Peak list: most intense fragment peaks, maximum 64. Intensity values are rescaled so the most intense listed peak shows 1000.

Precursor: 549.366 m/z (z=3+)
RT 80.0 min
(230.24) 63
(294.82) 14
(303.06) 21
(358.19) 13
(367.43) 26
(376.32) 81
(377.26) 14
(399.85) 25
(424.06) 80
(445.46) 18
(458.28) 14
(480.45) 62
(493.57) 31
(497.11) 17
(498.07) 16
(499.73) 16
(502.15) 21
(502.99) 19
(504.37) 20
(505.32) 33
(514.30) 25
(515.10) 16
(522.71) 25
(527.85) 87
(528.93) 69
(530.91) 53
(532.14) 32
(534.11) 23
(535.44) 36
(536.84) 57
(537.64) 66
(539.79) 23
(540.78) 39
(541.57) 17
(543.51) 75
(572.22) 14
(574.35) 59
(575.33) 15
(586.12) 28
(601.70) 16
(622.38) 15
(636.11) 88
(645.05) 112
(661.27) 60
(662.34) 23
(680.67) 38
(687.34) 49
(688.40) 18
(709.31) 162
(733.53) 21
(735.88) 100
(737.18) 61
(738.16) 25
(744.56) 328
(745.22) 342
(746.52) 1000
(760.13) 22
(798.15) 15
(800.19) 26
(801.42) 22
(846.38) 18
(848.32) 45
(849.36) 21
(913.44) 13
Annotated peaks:
mz,ion
376.32,y1
733.53,y2
424.06,y3 2+
480.45,y4 2+
645.05,y7 2+
680.67,y8 2+
574.35,b4
687.34,b5
636.11,b8 2+ or y7-H2O 2+
377.26,y1 iso1
575.33,b4 iso1
688.40,b5 iso1
Candidate peptides:
1. (tmt)-GASEIILK(tmt)K(tmt) [moderate]
2. (tmt)-GASEILLK(tmt)K(tmt) [very low]

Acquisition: The sample material stems from Homo sapiens. Protein cleavage by trypsin. Setup: Orbitrap Fusion, CID. The fragment scans are low resolution (about ±0.5 m/z).